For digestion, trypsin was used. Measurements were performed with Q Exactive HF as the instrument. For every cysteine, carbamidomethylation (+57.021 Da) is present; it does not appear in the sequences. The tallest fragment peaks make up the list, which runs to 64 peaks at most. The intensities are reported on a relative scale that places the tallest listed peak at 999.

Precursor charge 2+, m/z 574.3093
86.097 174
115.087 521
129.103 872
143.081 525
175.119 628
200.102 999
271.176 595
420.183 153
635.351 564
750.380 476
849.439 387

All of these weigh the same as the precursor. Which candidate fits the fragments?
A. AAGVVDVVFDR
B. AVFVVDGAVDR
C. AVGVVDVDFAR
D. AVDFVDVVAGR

Candidate A. b and y ions matched in the spectrum: 6 for A, 1 for B, 1 for C and 1 for D.

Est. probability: 99%
Interpreted peaks:
m/z 175.12: y1
m/z 635.35: y5
m/z 750.38: y6
m/z 849.44: y7
m/z 143.08: b2
m/z 200.10: b3
m/z 420.18: y3-NH3
m/z 115.09: a2